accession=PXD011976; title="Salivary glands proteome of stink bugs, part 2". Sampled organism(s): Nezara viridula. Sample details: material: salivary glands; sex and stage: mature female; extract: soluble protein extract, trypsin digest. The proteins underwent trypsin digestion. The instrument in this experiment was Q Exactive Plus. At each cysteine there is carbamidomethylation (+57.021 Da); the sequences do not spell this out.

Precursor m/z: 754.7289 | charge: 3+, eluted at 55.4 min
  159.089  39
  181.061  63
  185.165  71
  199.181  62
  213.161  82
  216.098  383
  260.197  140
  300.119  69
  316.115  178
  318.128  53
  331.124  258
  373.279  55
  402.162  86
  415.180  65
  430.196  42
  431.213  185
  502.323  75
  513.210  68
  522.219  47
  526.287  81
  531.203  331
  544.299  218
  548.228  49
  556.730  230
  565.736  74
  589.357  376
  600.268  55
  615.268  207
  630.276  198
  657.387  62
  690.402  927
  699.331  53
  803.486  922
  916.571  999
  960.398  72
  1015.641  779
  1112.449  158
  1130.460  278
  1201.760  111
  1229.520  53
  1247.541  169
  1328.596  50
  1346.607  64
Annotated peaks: 260.197 -> y2; 373.279 -> y3; 502.323 -> y4; 589.357 -> y5; 690.402 -> y6; 803.486 -> y7; 916.571 -> y8; 1015.641 -> y9; 216.098 -> b2; 331.124 -> b3; 402.162 -> b4; 531.203 -> b5; 630.276 -> b6; 960.398 -> b10; 1247.541 -> b13; 1346.607 -> b14; 1130.460 -> b12-18; 1229.520 -> b13-18; 1328.596 -> b14-18; 185.165 -> internal VL-28; 213.161 -> internal VL; 300.119 -> internal TSE-18; 316.115 -> internal DAE; 318.128 -> internal TSE; 415.180 -> internal DAEV; 431.213 -> internal ITSE
Hits:
1) SQDAEVGDGTTSVVLITSEILK, 0.99
Elemental formula: C96H164N24O38; Explained intensity: 81%; Cleavages seen: 14 of 21; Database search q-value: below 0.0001; Precursor neutral mass: 2261.165 Da